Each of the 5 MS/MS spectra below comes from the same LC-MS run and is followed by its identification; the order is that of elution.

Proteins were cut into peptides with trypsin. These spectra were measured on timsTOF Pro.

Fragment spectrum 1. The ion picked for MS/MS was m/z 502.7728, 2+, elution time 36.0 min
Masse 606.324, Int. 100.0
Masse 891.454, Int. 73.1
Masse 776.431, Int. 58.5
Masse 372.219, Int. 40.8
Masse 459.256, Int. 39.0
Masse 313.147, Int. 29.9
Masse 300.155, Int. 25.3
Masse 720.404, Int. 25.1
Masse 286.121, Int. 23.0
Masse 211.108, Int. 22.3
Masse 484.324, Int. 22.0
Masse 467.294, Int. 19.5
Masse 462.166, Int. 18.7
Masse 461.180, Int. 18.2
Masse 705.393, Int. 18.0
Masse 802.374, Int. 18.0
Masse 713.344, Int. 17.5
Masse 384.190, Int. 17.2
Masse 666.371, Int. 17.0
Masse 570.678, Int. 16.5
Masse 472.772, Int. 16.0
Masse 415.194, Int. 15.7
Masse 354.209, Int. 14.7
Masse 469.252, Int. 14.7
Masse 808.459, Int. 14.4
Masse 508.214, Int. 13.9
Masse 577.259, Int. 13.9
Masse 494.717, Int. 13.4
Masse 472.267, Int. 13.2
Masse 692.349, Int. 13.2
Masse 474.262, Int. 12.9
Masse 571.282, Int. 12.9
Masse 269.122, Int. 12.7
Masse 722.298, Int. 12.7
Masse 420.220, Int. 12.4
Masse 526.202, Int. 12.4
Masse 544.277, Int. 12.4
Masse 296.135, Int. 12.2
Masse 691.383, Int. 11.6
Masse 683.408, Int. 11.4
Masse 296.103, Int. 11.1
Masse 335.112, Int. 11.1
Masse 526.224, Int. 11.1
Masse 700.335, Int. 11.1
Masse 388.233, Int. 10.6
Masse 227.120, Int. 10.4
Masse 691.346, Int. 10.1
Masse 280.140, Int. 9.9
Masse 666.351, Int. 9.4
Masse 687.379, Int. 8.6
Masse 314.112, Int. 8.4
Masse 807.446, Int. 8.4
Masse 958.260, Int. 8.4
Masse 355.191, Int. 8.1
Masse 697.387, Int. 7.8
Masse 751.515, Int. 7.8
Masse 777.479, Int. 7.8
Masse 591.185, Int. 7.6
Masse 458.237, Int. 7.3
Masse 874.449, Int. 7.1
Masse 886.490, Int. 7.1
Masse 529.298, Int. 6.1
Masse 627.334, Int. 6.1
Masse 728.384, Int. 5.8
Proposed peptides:
1. LDAVFSGPAK: 99%
Theoretical neutral mass: 1003.5338 Da
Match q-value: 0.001
Order taken from the database: G7-K10
Ion assignments:
b2-H2O 211.108
b3 300.155
y4 372.219
y5 459.256
y6 606.324
y7-H2O 687.379
y7 705.393
y8 776.431
y9 891.454

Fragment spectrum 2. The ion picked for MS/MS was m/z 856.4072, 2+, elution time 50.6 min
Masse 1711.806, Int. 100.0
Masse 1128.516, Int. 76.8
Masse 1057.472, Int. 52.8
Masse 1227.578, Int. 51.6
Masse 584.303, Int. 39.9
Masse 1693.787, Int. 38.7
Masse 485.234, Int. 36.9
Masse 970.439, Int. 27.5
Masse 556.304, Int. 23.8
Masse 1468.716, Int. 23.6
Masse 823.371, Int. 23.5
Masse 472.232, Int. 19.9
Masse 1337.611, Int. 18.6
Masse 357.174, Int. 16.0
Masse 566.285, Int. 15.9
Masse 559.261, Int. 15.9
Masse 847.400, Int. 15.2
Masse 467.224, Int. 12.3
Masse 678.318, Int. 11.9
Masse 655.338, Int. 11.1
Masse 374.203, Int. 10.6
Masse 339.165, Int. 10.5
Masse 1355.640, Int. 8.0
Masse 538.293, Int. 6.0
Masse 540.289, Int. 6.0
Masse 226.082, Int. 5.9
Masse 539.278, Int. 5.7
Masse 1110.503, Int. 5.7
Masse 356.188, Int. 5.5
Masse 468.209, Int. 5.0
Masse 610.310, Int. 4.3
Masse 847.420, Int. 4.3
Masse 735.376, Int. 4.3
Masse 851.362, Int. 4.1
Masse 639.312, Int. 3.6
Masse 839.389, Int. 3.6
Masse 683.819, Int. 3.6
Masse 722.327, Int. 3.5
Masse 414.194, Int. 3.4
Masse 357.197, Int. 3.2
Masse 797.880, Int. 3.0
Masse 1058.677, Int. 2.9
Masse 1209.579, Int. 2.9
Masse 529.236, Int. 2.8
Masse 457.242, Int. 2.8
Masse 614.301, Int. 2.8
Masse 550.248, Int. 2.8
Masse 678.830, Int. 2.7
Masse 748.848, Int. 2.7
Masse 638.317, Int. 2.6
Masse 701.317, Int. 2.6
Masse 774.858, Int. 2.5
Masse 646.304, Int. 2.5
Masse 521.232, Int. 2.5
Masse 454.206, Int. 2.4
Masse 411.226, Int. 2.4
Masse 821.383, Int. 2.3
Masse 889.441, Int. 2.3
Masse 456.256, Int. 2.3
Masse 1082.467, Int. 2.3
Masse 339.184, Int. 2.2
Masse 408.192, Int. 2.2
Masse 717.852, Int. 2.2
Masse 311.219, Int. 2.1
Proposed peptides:
1. (ac)-NSLQLGSASQSRM(ox)M(ox)K: 90%
Theoretical neutral mass: 1710.8029 Da
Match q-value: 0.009
Order taken from the database: N1-S2, L5-G6, A8-K15
Ion assignments:
b2-H2O 226.082
b3-H2O 339.165
b3 357.174
a4 457.242
b4-H2O 467.224
b4-NH3 468.209
b4 485.234
y9^2+ 529.236
b6-NH3 638.317
b6 655.338
y12^2+ 678.318
b13-NH3^2+ 701.317
precursor-H2O^2+ 847.400
y8 970.439
y9 1057.472
y11-H2O 1209.579
y11 1227.578
y12-H2O 1337.611
y12 1355.640
y13 1468.716
precursor 1711.806

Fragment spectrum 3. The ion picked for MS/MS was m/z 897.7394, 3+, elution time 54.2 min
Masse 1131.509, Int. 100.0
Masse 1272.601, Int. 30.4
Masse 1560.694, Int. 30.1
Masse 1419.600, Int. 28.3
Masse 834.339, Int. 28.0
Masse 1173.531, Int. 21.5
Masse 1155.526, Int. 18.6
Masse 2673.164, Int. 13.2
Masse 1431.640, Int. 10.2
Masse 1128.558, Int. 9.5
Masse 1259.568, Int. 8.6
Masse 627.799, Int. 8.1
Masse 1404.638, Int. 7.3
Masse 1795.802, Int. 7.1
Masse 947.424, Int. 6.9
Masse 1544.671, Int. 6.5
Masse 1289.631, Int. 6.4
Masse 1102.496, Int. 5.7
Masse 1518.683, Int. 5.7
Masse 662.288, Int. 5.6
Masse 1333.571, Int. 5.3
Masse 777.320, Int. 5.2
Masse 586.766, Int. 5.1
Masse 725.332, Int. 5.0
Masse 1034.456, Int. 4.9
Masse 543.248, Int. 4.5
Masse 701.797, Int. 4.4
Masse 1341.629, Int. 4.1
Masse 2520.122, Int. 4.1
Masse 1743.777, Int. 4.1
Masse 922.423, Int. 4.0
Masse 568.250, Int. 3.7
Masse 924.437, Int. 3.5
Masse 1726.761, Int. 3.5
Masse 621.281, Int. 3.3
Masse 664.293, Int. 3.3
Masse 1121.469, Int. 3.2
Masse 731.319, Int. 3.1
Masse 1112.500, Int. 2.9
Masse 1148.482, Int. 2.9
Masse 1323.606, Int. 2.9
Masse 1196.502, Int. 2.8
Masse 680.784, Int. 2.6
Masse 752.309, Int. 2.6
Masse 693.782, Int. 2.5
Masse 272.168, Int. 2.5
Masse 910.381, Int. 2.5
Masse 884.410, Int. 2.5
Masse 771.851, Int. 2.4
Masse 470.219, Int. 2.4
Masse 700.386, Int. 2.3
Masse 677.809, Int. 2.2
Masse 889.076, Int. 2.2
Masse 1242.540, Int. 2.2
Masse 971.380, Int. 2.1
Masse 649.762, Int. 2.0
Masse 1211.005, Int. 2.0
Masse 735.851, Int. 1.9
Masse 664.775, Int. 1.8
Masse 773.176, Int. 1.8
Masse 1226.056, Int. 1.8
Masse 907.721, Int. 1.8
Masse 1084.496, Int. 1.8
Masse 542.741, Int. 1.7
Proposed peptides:
1. ETVFIHC(cam)NTAVC(cam)QPSLGDTC(cam)EPR: 99%
Theoretical neutral mass: 2690.1887 Da
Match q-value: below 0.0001
Order taken from the database: E1-T9, T19-E21, P22-R23
Ion assignments:
y2 272.168
b9-H2O^2+ 542.741
y11-H2O^2+ 621.281
b11-H2O^2+ 627.799
y5 662.288
b13-H2O^2+ 771.851
y6 777.320
y7 834.339
y8 947.424
y9 1034.456
b9-H2O 1084.496
b9 1102.496
y10 1131.509
b10-H2O 1155.526
b10 1173.531
y11-NH3 1242.540
y11 1259.568
b11 1272.601
y12 1419.600
b13 1560.694
b15-H2O 1726.761

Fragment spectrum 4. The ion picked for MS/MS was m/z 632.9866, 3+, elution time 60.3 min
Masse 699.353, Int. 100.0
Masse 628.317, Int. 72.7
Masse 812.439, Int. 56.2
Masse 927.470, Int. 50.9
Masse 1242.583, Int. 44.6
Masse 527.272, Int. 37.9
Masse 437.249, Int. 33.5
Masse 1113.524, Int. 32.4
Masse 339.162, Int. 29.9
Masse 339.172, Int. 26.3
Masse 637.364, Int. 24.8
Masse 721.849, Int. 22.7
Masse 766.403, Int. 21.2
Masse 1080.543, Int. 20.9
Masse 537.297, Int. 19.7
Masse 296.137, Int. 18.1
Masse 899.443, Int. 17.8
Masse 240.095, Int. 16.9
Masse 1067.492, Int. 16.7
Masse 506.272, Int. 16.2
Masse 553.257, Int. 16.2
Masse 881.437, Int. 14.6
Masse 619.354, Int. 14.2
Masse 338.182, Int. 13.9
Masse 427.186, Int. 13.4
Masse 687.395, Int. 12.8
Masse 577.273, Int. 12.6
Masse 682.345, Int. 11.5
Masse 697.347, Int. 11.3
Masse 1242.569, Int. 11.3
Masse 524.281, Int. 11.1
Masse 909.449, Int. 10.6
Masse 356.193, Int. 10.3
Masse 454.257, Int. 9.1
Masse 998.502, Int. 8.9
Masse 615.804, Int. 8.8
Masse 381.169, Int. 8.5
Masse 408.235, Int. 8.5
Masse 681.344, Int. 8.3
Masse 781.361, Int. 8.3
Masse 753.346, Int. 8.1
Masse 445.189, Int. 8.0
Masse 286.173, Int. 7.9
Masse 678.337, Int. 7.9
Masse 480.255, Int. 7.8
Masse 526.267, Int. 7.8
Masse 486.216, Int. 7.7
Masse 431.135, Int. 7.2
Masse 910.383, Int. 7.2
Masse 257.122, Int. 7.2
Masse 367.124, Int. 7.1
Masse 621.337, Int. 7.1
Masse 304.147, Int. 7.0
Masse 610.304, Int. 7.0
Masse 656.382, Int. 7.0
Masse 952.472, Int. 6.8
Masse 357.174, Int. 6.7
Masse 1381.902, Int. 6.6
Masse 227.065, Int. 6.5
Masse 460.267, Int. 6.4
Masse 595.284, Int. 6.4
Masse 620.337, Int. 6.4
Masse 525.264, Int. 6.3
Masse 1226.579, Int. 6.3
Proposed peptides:
1. QQVVSIEDADLATGHWK: 99%
Theoretical neutral mass: 1895.9377 Da
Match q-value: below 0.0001
Order taken from the database: G14-K17
Ion assignments:
b2-NH3 240.095
b2 257.122
internal VVS 286.173
b3-H2O 338.182
b3-NH3 339.162
b3 356.193
internal GHW 381.169
b4-H2O 437.249
internal SIED 445.189
b5-H2O 524.281
b5-NH3 525.264
y4 527.272
y5-H2O 610.304
y5 628.317
b6-H2O 637.364
y12^2+ 678.337
y6-H2O 681.344
y6 699.353
y13^2+ 721.849
b7-H2O 766.403
y7 812.439
b8-H2O 881.437
b8 899.443
y8-H2O 909.449
y8 927.470
b9-H2O 952.472
y9 998.502
b10-H2O 1067.492
y10 1113.524
y11 1242.569

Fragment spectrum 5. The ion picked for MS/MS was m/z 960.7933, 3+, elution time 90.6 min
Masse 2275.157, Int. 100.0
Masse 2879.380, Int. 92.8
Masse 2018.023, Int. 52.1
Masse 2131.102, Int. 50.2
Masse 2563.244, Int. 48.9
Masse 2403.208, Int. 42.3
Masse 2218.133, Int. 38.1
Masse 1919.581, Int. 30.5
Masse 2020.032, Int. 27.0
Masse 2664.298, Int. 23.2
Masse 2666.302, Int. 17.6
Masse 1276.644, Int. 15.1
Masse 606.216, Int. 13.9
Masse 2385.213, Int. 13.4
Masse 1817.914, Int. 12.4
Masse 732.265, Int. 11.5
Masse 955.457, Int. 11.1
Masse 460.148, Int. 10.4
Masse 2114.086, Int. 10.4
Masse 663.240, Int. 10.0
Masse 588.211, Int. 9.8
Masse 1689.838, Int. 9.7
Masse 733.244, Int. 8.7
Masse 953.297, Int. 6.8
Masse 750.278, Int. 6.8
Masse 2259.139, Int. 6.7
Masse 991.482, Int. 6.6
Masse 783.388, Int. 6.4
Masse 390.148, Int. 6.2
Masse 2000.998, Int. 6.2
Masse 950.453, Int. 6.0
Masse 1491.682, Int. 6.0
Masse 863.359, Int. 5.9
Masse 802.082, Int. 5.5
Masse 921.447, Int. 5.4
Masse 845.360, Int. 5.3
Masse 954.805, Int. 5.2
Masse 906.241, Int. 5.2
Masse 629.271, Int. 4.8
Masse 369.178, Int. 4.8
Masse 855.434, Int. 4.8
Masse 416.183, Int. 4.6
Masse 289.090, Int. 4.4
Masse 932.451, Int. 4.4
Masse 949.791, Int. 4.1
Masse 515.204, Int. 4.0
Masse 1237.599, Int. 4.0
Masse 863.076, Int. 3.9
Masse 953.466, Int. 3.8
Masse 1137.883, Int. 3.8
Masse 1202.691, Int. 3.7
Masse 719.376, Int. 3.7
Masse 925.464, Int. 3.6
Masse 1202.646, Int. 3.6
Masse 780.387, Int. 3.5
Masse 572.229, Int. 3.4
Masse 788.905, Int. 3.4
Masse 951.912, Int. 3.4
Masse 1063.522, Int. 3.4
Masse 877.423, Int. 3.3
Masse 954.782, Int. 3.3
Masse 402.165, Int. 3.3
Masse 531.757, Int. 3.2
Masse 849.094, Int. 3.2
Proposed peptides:
1. SETC(cam)QGSIVTQNWILTAAHC(cam)FSTIR: 99%
Theoretical neutral mass: 2879.3694 Da
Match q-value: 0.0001
Order taken from the database: S1-E2, V9-T10, N12-I14, L15-T16, A18-H19, C20-R25
Ion assignments:
b4-H2O 460.148
y9^2+ 531.757
b5-H2O 588.211
b5 606.216
b6 663.240
b7-H2O 732.265
b7-NH3 733.244
b7 750.278
y6 783.388
b8-H2O 845.360
b8 863.359
precursor-H2O^3+ 954.782
y8 991.482
y11 1276.644
y14 1689.838
y15 1817.914
y17-NH3 2000.998
y17 2018.023
y18-NH3 2114.086
y18 2131.102
y19 2218.133
y20 2275.157
y21-H2O 2385.213
y21 2403.208
y22 2563.244
y23 2664.298